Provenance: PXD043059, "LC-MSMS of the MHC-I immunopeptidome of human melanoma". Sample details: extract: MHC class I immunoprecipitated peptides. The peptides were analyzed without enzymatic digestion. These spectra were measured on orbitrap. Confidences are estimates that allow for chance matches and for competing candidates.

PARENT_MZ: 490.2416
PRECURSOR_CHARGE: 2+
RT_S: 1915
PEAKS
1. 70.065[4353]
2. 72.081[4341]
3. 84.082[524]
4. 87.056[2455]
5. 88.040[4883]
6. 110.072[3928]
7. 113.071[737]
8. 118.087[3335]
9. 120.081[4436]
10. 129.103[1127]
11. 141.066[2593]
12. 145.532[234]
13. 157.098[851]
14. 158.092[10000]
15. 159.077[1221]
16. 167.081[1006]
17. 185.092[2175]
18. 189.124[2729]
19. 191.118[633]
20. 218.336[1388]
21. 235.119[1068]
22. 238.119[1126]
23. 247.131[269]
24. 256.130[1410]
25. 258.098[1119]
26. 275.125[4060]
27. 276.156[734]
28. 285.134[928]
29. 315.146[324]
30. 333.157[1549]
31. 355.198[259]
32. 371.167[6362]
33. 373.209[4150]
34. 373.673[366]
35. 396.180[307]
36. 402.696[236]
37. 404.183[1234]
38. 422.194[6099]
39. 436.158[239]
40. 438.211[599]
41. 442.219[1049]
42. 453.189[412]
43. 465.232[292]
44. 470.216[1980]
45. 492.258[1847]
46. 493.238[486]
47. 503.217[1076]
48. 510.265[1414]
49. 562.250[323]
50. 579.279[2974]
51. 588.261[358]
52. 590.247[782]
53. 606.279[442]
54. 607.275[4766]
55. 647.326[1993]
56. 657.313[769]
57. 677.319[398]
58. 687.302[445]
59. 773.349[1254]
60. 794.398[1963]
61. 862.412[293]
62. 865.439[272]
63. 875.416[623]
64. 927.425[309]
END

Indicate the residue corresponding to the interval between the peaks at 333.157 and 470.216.
Difference 137.059, in line with histidine (H) (residue mass 137.059).

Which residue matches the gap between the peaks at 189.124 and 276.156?
Here the gap is 87.032, a match for serine (S) with its residue mass of 87.032.

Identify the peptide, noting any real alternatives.
NAFHHPSAV
Reliability: 99%

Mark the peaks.
m/z 158.09: a2
m/z 422.19: int. FHH
m/z 607.28: b5
m/z 120.08: imm(F)
m/z 70.07: imm(P)
m/z 72.08: imm(V)
m/z 373.21: y4
m/z 275.13: int. HH
m/z 110.07: imm(H)
m/z 118.09: y1
m/z 579.28: a5
m/z 189.12: y2
m/z 141.07: int. SA-H2O
m/z 87.06: a1
m/z 185.09: int. PS
m/z 647.33: y6
m/z 470.22: b4
m/z 794.40: y7
m/z 492.26: y5-H2O
m/z 333.16: b3
m/z 510.27: y5
m/z 256.13: int. PSA
m/z 773.35: b7-H2O
m/z 159.08: int. SA
m/z 238.12: int. PSA-H2O
m/z 235.12: int. HP
m/z 442.22: a4
m/z 167.08: int. PS-H2O
m/z 285.13: int. FH
m/z 157.10: int. PS-CO
m/z 590.25: b5-NH3
m/z 276.16: y3
m/z 687.30: b6-NH3
m/z 453.19: b4-NH3
m/z 315.15: b3-H2O
m/z 396.18: b7²⁺
m/z 865.44: y8
m/z 247.13: int. HH-CO
m/z 355.20: y4-H2O

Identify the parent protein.
Forkhead box protein N2 (FOXN2, P32314), residues 276 to 284.